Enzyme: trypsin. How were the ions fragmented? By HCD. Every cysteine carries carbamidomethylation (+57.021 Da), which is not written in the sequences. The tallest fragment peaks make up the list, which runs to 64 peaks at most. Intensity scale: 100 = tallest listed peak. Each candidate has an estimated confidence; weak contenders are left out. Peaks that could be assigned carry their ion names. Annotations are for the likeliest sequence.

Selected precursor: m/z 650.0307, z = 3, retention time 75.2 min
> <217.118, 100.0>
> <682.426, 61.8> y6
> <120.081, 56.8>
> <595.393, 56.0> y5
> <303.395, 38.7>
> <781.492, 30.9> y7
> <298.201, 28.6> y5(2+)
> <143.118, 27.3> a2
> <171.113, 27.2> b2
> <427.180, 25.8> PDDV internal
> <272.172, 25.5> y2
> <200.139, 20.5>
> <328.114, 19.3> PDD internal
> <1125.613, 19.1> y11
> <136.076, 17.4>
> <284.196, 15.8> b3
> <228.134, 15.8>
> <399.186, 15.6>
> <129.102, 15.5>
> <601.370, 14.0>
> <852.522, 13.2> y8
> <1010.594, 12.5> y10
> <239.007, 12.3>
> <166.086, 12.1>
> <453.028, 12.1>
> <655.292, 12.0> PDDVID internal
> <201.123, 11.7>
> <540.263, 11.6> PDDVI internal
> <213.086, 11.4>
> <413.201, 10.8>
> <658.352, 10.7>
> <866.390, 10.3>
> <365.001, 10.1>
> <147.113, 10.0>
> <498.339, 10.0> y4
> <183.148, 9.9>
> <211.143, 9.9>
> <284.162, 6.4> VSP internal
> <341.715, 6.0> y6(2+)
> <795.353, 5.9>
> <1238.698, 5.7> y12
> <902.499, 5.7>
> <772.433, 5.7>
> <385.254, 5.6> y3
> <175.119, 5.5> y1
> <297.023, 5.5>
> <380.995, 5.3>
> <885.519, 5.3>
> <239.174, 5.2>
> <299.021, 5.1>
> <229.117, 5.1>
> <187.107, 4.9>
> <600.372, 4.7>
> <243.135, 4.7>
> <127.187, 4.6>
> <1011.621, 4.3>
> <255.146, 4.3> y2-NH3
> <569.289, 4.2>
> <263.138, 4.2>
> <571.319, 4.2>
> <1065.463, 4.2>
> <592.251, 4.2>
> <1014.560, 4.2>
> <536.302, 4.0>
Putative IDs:
* GIIPDDVIDGTAVSPLIPR - confident, 99%
PTMs: none | Theoretical neutral mass: 1947.0677 Da | Intensity explained: 45% | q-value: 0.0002 | Residues whose order the peaks leave open: G1-I2, P4-V7, G10-T11